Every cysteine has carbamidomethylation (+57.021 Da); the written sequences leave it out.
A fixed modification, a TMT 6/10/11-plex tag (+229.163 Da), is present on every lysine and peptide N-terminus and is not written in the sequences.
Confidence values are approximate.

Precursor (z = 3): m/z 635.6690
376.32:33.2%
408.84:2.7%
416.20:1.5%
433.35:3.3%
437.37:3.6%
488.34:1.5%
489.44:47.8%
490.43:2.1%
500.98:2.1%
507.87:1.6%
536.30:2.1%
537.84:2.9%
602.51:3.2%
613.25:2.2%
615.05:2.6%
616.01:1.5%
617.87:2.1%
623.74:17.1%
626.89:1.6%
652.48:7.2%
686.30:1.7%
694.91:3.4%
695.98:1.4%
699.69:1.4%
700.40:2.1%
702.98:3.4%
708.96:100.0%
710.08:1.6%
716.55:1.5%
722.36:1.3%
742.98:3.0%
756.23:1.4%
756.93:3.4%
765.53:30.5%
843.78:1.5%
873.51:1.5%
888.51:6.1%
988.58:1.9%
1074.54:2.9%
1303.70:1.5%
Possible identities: {"NWNDEWDNLIK": 0.99}
Modifications: only the fixed ones
Chemical formula: C81[13C]8H131N19[15N]2O25
Calculated mass: 1903.9834 Da
Mass error: +0.9 ppm
Intensity explained: 76%
Backbone bonds with an ion: 6 of 10
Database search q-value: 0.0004
Taxon: Homo sapiens
Order not shown by the fragments: N1-E5
Identified fragments: 376.32 = y1, 489.44 = y2, 602.51 = y3, 716.55 = y4, 888.51 = b5, 1074.54 = b6, 537.84 = b6²⁺, 1303.70 = b8, 652.48 = b8²⁺, 708.96 = b9²⁺, 765.53 = b10²⁺, 490.43 = y2 13C

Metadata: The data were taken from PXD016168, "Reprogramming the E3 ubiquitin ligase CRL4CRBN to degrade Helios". Sampled organism(s): Homo sapiens. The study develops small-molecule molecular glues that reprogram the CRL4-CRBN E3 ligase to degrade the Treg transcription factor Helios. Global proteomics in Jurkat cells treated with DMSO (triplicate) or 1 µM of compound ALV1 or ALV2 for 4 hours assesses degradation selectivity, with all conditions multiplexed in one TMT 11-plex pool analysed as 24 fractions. Sample conditions: run type: fraction series; strain: Jurkat; material: cells; health: T-cell acute lymphoblastic leukemia cell line; time: 4 hours; tmt channels: vehicle (DMSO) x3, ALV1 1 µM, ALV2 1 µM; fraction: 18. Cleaved with trypsin. Acquisition: CID on Orbitrap Fusion Lumos. Low-resolution MS/MS; allow 0.5 m/z on fragment masses.